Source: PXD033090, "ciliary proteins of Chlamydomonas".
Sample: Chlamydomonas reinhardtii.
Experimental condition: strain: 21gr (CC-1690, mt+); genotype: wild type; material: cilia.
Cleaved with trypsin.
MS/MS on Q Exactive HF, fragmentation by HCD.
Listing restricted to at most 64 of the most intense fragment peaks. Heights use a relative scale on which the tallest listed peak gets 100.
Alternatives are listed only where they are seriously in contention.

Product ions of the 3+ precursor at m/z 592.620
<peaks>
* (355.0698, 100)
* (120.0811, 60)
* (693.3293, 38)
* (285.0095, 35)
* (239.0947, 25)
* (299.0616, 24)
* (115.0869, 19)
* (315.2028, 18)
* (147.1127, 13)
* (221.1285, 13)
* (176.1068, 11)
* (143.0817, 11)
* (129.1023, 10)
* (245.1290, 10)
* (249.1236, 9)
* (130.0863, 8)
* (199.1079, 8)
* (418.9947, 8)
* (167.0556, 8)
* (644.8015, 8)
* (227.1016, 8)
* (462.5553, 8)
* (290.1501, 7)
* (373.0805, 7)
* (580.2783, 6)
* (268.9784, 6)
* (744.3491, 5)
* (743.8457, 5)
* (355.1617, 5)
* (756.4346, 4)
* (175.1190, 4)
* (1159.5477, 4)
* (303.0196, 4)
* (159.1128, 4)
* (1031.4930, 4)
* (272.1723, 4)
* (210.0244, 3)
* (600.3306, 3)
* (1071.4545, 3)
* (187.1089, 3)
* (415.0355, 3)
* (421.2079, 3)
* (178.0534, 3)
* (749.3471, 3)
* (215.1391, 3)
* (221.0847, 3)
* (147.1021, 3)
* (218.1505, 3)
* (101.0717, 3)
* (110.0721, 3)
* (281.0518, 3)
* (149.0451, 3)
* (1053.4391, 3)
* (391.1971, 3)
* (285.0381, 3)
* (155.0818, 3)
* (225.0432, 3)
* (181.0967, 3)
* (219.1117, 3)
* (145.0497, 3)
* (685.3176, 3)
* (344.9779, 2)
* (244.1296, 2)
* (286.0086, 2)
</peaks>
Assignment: AAFTPEQC(cam)DRPSTPAK - almost certain, 99%
Modified residues: carbamidomethylation on C8; Elemental formula: C75H118N22O26S; Intensity explained: 40%; Bond coverage: 11 of 15; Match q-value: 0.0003; Residues whose order the peaks leave open: C8-D9, P11-T13
Identified fragments:
ion	m/z
y1	147.1127
y2	218.1505
y3	315.2028
y6	600.3306
y7	756.4346
y9	1031.4930
y10	1159.5477
y10²⁺	580.2783
y11²⁺	644.8015
y12²⁺	693.3293
y13²⁺	743.8457
b2	143.0817
b3	290.1501
b4	391.1971
y1-H2O	129.1023
y1-NH3	130.0863
a2	115.0869
internal PEQ	355.1617
Q immonium	101.0717
F immonium	120.0811
y13²⁺ isotope	744.3491